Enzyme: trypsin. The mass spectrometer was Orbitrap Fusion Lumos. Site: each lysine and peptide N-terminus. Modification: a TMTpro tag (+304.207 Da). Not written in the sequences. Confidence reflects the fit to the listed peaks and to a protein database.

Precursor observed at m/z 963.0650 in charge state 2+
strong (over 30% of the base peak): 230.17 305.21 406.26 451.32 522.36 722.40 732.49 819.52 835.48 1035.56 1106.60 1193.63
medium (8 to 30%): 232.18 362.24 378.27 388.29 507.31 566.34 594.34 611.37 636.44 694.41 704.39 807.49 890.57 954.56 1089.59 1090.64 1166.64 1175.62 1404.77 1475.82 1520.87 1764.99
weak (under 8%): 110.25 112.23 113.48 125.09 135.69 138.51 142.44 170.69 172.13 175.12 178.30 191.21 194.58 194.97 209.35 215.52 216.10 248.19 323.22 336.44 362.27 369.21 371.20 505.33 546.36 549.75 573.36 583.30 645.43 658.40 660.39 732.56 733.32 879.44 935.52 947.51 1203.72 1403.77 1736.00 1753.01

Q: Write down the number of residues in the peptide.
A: Residue count: 13.

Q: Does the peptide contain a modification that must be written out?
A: No, none.

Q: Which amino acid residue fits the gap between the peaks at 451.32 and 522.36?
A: The residue mass of alanine (A) is 71.04, which matches the gap of 71.04.

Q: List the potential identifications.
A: TTSQLEAASPLAK [confident, 99%]

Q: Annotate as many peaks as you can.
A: {"y4": 732.49, "y1": 451.32, "b4": 722.40, "y2": 522.36, "b7": 1035.56, "intact tag": 305.21, "b1": 406.26, "b5": 835.48, "y5": 819.52, "b8": 1106.60, "b9": 1193.63, "b3": 594.34, "b2": 507.31, "y6": 890.57, "a5": 807.49, "b9-H2O": 1175.62, "a4": 694.41, "a3": 566.34, "y8": 1090.64, "a1": 378.27, "b4-H2O": 704.39, "y9": 1203.72, "y2-NH3": 505.33, "b11": 1403.77, "internal ASPL": 369.21, "internal SQ": 216.10}

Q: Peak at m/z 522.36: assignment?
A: Identity of m/z 522.36: y2 - the last 2 residues (AK), charge 1+.

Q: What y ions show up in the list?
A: y1, y2, y4, y5, y6, y8 and y9.

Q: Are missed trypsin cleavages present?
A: There are none.

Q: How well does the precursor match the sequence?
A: Calculated m/z: 963.0636; error: +1.5 ppm.